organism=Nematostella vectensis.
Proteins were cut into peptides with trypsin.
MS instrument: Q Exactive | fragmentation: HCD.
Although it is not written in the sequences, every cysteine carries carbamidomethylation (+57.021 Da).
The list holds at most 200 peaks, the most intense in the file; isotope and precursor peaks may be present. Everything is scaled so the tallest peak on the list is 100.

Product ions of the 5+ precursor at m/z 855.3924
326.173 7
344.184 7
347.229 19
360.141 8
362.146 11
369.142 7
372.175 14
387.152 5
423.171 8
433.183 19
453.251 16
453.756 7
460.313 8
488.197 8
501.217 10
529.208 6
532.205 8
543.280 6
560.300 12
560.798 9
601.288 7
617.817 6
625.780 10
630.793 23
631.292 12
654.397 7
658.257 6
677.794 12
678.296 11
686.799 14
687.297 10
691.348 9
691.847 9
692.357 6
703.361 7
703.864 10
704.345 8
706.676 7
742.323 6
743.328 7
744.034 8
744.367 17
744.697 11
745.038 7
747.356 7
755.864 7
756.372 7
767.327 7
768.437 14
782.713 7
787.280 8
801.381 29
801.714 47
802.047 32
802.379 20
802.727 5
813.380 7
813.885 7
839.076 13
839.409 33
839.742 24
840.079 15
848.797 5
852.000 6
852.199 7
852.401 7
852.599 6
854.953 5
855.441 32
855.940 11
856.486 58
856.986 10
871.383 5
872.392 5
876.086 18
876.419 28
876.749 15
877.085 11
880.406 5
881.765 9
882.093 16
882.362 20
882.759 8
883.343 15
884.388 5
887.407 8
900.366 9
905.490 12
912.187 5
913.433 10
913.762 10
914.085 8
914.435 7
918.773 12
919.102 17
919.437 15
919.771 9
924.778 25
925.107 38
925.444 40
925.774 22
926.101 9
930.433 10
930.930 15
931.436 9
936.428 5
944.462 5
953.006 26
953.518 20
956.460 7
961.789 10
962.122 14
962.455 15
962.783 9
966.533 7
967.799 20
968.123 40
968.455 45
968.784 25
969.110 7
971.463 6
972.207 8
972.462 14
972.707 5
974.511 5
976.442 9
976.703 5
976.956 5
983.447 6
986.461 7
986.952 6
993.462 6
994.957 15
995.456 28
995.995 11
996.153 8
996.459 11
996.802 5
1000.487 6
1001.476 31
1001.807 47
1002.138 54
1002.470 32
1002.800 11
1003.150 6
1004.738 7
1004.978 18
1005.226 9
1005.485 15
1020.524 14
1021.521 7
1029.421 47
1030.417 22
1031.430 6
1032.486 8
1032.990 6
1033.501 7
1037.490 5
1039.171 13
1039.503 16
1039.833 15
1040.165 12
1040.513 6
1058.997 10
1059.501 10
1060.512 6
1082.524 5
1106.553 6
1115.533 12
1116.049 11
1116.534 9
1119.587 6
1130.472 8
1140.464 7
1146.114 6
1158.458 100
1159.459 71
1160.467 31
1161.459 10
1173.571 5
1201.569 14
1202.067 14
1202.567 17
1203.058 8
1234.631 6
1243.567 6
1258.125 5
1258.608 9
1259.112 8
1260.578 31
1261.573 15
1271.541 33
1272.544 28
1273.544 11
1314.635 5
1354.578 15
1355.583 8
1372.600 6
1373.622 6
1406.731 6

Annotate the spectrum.
y3 347.229; y4 460.313; y6 654.397; y7 768.437; y8 905.490; y8^2 453.251; y9 1020.524; y10 1119.587; y10^2 560.300; y11 1234.631; y11^2 617.817; y12^2 691.348; y13^2 755.864; y14^2 813.380; y16^2 930.433; y17^2 994.957; y18^2 1058.997; y19^2 1115.533; y19^3 744.034; y21^2 1201.569; y21^3 801.381; y22^2 1258.125; y22^3 839.076; y23^3 881.765; y24^3 924.778; y25^3 967.799; y26^3 1001.476; y27^3 1039.171; b3 372.175; b4 501.217; b6 767.327; b7 882.362; b8 1029.421; b9 1158.458; b10 1271.541; b11 1372.600; b11^2 686.799; b15^2 936.428; y13-NH3^2 747.356; y19-H2O^2 1106.553; b9-H2O 1140.464; b11-H2O 1354.578; b11-H2O^2 677.794; b12-H2O^2 742.323; b23-NH3^2 1373.622; a3 344.184; a9 1130.472; parent-NH3^5 852.000; int TEE 360.141; int EEQ-H2O 369.142; int EEQ 387.152; int TEEQ 488.197; int EHDF 529.208; y8^2 isotope 453.756; y10^2 isotope 560.798; b11-H2O^2 isotope 678.296; b11^2 isotope 687.297; y12^2 isotope 691.847; y19^3 isotope 744.367; y19^3 2nd isotope 744.697; y19^3 3rd isotope 745.038; y13^2 isotope 756.372; y21^3 isotope 801.714; y21^3 2nd isotope 802.047; y21^3 3rd isotope 802.379; y14^2 isotope 813.885; y22^3 isotope 839.409; y22^3 2nd isotope 839.742; y22^3 3rd isotope 840.079; parent-NH3^5 isotope 852.199; parent-NH3^5 2nd isotope 852.401; parent-NH3^5 3rd isotope 852.599; y23^3 isotope 882.093; y24^3 isotope 925.107; y24^3 2nd isotope 925.444; y24^3 3rd isotope 925.774; y16^2 isotope 930.930; y16^2 2nd isotope 931.436; y17^2 isotope 995.456; y26^3 isotope 1001.807; y26^3 2nd isotope 1002.138; y26^3 3rd isotope 1002.470; y9 isotope 1021.521; b8 isotope 1030.417; y27^3 isotope 1039.503; y27^3 2nd isotope 1039.833; y27^3 3rd isotope 1040.165; y18^2 isotope 1059.501; b9 isotope 1159.459; b9 2nd isotope 1160.467; y21^2 isotope 1202.067; y21^2 2nd isotope 1202.567; y21^2 3rd isotope 1203.058; b10 isotope 1272.544; b10 2nd isotope 1273.544; b11-H2O isotope 1355.583

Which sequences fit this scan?
(ac)-SELEEHDFELTEEQLGDLKESFDEFDVDHNGHITVK (secure, 99%)

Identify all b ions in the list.
b3, b4, b6, b7, b8, b9, b10, b11 and b15.

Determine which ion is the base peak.
At m/z 1158.458 the ion is b9, which denotes the first 9 residues (SELEEHDFE), charge 1+.

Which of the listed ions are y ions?
y3, y4, y6, y7, y8, y9, y10, y11, y12, y13, y14, y16, y17, y18, y19, y21, y22, y23, y24, y25, y26 and y27.

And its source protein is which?
Uncharacterized protein (NEMVEDRAFT_v1g167354, A7S7E1), residues 2 to 37.